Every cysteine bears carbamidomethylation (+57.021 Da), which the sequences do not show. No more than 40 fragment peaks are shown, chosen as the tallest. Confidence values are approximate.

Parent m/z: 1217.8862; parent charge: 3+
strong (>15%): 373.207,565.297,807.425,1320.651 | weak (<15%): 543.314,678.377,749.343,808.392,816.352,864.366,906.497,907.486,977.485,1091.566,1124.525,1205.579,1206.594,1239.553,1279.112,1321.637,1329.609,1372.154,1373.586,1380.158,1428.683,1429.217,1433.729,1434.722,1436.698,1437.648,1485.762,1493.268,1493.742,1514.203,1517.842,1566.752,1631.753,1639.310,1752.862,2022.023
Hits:
* VEKDYNDLFDGDDTNSAGDFLNDNAVEIPSFSK: 90%
Modifications: none; Formula: C158H231N39O61; Monoisotopic mass: 3650.6173 Da; Mass error: +5.3 ppm; Bond coverage: 13 of 32; Precursor neutral mass: 3650.637 Da
Labelled peaks: y5 at 565.297, y6 +I at 678.377, y7 +E at 807.425, y8 +V at 906.497, y10 +NA at 1091.566, y11 +D at 1206.594, y12 +N at 1320.651, y13 +L at 1433.729, y16 +GDF at 1752.862, b6 at 749.343, b7 +D at 864.366, b9 +LF at 1124.525, b10 +D at 1239.553, b25++ at 1373.586, y13 isotope at 1434.722

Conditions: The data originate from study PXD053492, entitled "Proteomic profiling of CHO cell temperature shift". Sampled organism(s): Cricetulus griseus. Cells were lysed in RIPA buffer with sonication, then digested with trypsin by semi-automated SP3. Peptides were separated by nano C18 reversed-phase LC with a 150 min gradient and analysed by Orbitrap DDA (top 20 HCD) in positive mode. Sample conditions: strain: CHO-K1 (monoclonal antibody producing); material: cells; medium: SFM-II; treatment: 37 °C (no shift). The digesting enzyme was trypsin. Acquisition details: instrument Orbitrap Eclipse, fragmentation HCD.